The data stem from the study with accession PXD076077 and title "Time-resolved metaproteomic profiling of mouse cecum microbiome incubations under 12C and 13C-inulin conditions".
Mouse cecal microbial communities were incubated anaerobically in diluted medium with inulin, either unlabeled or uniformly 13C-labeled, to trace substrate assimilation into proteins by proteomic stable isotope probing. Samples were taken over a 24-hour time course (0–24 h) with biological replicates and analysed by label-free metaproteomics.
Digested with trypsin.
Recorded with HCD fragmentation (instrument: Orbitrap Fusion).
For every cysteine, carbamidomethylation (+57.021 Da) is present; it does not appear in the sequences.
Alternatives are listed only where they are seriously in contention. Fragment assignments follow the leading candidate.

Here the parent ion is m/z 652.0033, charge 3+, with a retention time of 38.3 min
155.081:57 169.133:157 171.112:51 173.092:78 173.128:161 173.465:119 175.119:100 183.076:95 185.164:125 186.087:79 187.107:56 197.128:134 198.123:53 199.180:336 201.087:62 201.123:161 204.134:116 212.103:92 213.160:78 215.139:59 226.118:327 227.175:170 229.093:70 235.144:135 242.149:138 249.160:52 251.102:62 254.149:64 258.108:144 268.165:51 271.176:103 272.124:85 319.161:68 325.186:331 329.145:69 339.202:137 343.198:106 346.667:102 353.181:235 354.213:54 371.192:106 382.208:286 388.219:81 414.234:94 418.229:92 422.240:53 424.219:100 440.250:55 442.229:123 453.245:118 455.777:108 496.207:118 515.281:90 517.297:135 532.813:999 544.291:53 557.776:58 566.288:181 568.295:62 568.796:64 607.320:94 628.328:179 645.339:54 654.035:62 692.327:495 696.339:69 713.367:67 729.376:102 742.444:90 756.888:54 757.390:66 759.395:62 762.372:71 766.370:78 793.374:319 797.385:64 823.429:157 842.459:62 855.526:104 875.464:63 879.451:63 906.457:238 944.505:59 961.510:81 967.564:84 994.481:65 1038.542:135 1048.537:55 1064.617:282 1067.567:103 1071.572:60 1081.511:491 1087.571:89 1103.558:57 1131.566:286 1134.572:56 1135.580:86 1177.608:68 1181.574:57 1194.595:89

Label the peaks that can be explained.
y4 496.207, y6 692.327, y6++ 346.667, y7 793.374, y8 906.457, y10 1131.566, y10++ 566.288, y14++ 756.888, b2 201.087, b3 258.108, b4 371.192, b5 442.229, b9 823.429, b11 1048.537, y6-CH4SO 628.328, y7-CH4SO 729.376, y8-CH4SO 842.459, y10-CH4SO 1067.567, y10-NH3++ 557.776, b2-H2O 183.076, b4-H2O 353.181, b5-H2O 424.219, a2 173.092, a4 343.198, a5 414.234, internal AGI 242.149, internal PVG 254.149, internal APV 268.165, internal APVG 325.186, internal PQI 339.202, internal PVGQ 382.208, internal PQIT 440.250, internal PVGQPQ 607.320, y14++ M+1 757.390

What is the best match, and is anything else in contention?
EAGIAPVGQPQITPVSM(+15.99)DK
Estimated probability: 99%